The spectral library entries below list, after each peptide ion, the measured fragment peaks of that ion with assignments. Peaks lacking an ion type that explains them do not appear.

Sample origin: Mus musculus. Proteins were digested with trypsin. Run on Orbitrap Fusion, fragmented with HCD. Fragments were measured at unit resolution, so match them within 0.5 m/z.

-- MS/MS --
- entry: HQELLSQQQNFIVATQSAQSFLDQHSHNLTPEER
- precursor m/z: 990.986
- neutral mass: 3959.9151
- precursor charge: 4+
120.2 ... 0.073 Imm-F, 175.1 ... 0.068 y(1), 266.1 ... 0.076 b(2), 304.2 ... 0.065 y(2), 482.7 ... 0.075 b(8)^2+
508.3 ... 0.115 b(4), 530.3 ... 0.229 y(4), 547.0 ... 0.144 b(9)^2+, 621.4 ... 0.416 b(5), 677.4 ... 0.854 b(11)^2+
775.9 ... 0.139 y(20)^3+, 783.7 ... 0.142 b(13)^2+, 818.6 ... 0.104 b(7)-H2O, 836.6 ... 0.191 b(7), 862.1 ... 0.129 y(14)^2+
905.7 ... 0.264 y(15)^2+, 964.5 ... 0.188 b(8), 969.8 ... 0.230 y(16)^2+, 1005.3 ... 0.344 y(17)^2+, 1048.7 ... 0.678 y(18)^2+
1082.5 ... 0.129 y(9), 1092.6 ... 0.144 b(9), 1112.7 ... 0.340 y(19)^2+, 1163.3 ... 0.782 y(20)^2+, 1189.8 ... 0.190 y(31)^3+ or y(21)-H2O^2+
1198.9 ... 0.987 y(21)^2+, 1206.6 ... 0.118 b(10), 1248.4 ... 1.000 y(22)^2+, 1304.9 ... 0.436 y(23)^2+, 1353.7 ... 0.159 b(11)
1354.7 ... 0.120 b(11) isotope, 1378.1 ... 0.093 y(24)^2+
Estimated confidence: very high

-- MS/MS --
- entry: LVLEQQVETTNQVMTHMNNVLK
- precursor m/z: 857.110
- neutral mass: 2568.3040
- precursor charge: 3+
129.1 ... 0.315 y(1)-H2O, 147.1 ... 0.146 y(1), 185.2 ... 0.859 a(2), 213.2 ... 1.000 b(2), 260.2 ... 0.194 y(2)
326.3 ... 0.237 b(3), 455.4 ... 0.170 b(4), 544.5 ... 0.129 y(9)^2+ or y(14)^3+, 583.3 ... 0.126 b(5), 587.4 ... 0.120 y(5)
718.4 ... 0.158 y(6), 765.6 ... 0.250 y(13)^2+, 849.2 ... 0.404 b(15)-H2O^2+, 880.7 ... 0.810 y(15)^2+, 929.9 ... 0.444 y(16)^2+
956.6 ... 0.325 y(8), 1049.4 ... 0.480 b(18)^2+, 1087.6 ... 0.414 y(9), 1088.6 ... 0.254 y(9) isotope, 1122.8 ... 0.392 y(19)^2+
1179.3 ... 0.555 y(20)^2+
Estimated confidence: very high

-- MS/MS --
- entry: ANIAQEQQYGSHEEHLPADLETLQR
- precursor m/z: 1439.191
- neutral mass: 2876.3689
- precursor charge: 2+
175.1 ... 0.139 y(1), 186.0 ... 0.173 b(2), 286.1 ... 0.096 y(2)-NH3, 517.4 ... 0.094 y(4), 759.5 ... 0.573 y(6)
883.4 ... 0.186 b(8), 945.6 ... 0.135 y(8), 1042.6 ... 1.000 y(9), 1043.4 ... 0.255 y(9) isotope, 1254.8 ... 0.215 y(21)^2+
1290.1 ... 0.417 y(22)^2+, 1292.6 ... 0.237 y(11), 1351.9 ... 0.500 b(24)^2+, 1585.8 ... 0.107 b(14)
Estimated confidence: very high

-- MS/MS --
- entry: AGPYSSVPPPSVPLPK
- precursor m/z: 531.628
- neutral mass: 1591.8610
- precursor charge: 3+
129.2 ... 0.352 b(2) or y(1)-H2O, 130.1 ... 0.455 y(1)-NH3, 226.2 ... 0.234 b(3) or y(2)-H2O, 244.2 ... 0.787 y(2), 361.2 ... 0.135 a(4)
369.4 ... 0.240 y(7)^2+, 418.0 ... 1.000 y(8)^2+, 454.3 ... 0.407 y(4), 466.3 ... 0.783 y(9)^2+, 563.3 ... 0.154 b(6)
640.4 ... 0.287 y(6), 644.4 ... 0.298 b(7)-H2O, 662.3 ... 0.208 b(7), 737.5 ... 0.818 y(7), 738.5 ... 0.378 y(7) isotope
834.5 ... 0.553 y(8), 835.5 ... 0.366 y(8) isotope, 931.6 ... 0.185 y(9), 932.6 ... 0.122 y(9) isotope, 935.6 ... 0.059 b(10)-H2O
Estimated confidence: very high